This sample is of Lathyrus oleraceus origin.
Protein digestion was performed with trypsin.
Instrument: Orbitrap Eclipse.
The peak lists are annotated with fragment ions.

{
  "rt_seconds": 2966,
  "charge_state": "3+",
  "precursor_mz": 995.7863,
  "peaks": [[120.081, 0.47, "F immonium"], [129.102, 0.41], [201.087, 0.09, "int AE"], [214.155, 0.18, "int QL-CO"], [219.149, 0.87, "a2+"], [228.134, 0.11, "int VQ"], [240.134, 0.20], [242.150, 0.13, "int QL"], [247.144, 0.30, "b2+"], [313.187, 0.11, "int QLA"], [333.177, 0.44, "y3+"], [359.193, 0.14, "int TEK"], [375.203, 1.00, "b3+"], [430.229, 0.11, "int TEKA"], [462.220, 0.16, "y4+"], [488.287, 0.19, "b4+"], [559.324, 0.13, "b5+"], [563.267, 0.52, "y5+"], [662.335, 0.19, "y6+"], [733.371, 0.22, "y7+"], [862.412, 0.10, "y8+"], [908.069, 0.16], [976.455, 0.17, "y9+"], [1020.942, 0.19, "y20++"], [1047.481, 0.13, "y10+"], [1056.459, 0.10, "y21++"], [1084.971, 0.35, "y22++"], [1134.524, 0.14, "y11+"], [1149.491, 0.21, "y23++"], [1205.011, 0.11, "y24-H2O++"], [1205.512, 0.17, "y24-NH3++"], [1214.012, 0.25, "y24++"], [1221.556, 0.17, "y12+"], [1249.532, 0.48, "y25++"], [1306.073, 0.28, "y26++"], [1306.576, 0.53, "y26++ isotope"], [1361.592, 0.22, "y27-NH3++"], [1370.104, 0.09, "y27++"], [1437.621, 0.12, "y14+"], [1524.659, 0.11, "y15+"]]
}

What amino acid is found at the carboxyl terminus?
Aspartate (D)

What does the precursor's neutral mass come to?
Result 2984.337 Da; calc: (m/z − 1.00728) × 3.

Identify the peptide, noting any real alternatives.
FVQLAEEGAGSEDKSSESSANEAVTEKAD
Assignment confidence: firm, 99%

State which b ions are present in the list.
b2, b3, b4 and b5.

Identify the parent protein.
RRM domain-containing protein (KIW84_051668, A0A9D4WMP7, Pisum sativum), residues 269 to 297.

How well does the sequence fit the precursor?
Theoretical m/z = 995.7863, thus error = 0.0 ppm.

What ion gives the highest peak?
It is b3+ at m/z 375.203: the first 3 residues (FVQ), charge 1+.